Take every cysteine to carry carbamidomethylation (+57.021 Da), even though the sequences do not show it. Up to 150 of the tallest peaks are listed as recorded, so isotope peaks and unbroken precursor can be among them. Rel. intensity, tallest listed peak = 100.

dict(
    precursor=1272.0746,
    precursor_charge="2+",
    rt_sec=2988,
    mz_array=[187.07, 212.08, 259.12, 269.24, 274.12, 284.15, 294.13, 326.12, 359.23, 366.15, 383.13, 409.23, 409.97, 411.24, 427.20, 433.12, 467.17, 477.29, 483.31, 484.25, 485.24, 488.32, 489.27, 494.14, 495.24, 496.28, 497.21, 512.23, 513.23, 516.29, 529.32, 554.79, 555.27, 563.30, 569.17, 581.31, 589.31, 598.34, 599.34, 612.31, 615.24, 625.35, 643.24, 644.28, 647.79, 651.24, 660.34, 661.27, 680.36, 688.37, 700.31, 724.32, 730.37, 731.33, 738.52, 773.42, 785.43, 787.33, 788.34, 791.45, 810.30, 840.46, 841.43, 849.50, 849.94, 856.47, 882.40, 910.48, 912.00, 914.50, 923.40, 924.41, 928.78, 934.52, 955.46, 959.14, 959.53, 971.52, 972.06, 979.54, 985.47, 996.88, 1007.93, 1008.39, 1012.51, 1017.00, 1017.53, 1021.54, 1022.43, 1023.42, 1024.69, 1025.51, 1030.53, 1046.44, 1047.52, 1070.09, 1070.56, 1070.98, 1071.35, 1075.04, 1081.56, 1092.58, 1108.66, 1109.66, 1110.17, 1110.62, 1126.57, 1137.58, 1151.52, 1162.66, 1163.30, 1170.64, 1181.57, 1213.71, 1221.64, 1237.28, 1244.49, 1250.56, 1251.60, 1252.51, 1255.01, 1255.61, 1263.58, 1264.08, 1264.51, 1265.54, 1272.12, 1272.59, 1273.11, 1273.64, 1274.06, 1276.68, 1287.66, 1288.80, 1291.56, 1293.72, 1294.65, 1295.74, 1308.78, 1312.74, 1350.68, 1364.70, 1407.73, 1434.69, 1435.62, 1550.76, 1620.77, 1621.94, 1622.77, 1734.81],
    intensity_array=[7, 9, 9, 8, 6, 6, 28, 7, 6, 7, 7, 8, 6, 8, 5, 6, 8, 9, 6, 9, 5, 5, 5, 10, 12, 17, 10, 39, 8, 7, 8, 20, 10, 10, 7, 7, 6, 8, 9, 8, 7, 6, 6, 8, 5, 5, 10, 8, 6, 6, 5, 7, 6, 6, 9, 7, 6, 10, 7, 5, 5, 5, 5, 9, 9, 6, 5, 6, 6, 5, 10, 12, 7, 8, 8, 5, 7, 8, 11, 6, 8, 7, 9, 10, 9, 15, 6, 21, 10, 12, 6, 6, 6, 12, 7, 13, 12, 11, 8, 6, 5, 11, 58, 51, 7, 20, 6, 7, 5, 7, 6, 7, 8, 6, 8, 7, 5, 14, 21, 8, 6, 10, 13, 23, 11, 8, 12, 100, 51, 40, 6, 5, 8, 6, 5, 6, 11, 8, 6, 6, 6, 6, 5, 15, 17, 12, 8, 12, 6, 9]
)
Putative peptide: PNGGGEPGGSIADAINDSFGSFSDFK (99%)
Modifications: none; Monoisotopic mass: 2542.1248 Da; Error: +3.9 ppm; Matched intensity: 20%; Cleavages seen: 18 of 25; From protein: Superoxide dismutase (Nmar_0394, A9A591); Species: Nitrosopumilus maritimus
Marked peaks:
294.13  y2
409.23  y3
496.28  y4
643.24  y5
730.37  y6
787.33  y7
934.52  y8
1021.54  y9
1250.56  y11
1434.69  y13
1620.77  y15
212.08  b2
269.24  b3
326.12  b4
383.13  b5
512.23  b6
810.30  b10
923.40  b11
1293.72  b15
1407.73  b16
625.35  y5-H2O
366.15  b5-NH3
494.14  b6-H2O
495.24  b6-NH3
484.25  a6
581.31  a7
513.23  b6 M+1
1022.43  y9 M+1

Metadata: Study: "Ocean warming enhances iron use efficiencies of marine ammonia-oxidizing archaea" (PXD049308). The sample under study is from Nitrosopumilus maritimus SCM1. The sample: strain: SCM1; material: whole cells; medium: trace metal clean medium with 1 mM ammonia. Enzyme: trypsin. The mass spectrometer used for acquisition was Orbitrap Fusion. Fragment masses are of low resolution, good to about 0.5 m/z.